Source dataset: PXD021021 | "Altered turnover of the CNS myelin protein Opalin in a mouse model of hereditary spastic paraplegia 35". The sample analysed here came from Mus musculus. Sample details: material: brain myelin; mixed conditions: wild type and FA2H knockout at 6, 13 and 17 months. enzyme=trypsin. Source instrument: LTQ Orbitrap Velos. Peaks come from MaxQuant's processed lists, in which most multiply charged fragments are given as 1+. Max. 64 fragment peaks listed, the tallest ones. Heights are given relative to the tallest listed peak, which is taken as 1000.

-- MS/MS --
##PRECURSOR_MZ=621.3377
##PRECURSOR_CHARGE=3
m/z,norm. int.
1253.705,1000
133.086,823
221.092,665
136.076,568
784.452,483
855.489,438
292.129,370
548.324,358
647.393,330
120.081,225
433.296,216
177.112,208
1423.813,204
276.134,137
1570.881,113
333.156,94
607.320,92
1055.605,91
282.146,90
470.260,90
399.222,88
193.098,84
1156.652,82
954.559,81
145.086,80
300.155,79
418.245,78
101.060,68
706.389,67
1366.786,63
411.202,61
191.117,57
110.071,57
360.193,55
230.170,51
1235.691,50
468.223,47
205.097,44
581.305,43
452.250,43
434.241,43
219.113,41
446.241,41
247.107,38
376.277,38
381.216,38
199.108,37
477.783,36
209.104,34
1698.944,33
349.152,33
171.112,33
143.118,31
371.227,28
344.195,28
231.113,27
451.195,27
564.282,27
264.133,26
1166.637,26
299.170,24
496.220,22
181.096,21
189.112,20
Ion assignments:
y1 +K[TMT6plex]	376.277
y2 +G	433.296
y3 +D	548.324
y4 +V	647.393
y5 +H	784.452
y6 +A	855.489
y7 +V	954.559
y7^2+	477.783
y8 +T	1055.605
y9 +T	1156.652
y10 +P	1253.705
y11 +L	1366.786
y12 +G	1423.813
y13 +F	1570.881
y15 +GA	1698.944
b2 +YG	221.092
b3 +A	292.129
b5 +FG	496.220
y10-18	1235.691
a2	193.098
a3	264.133
a5	468.223
internal-GL-28	143.118
internal-GL	171.112
internal-PT-18	181.096
internal-AF-28	191.117
internal-PT	199.108
internal-FG	205.097
internal-AH	209.104
internal-AF	219.113
internal-GAF	276.134
internal-PTT-18	282.146
internal-PTT	300.155
internal-GAFG	333.156
internal-PTTV	399.222
internal-PTTVA	470.260
internal-PTTVAH	607.320
immonium H	110.071
immonium F	120.081
immonium Y	136.076
intact tag	230.170
Suggested sequence: YGAFGLPTTVAHVDGK[TMT6plex]
Estimated confidence: almost certain, 99%
Calculated mass: 1860.9937 Da
Error: -1.3 ppm
Organism: Mus musculus
Order not shown by the fragments: none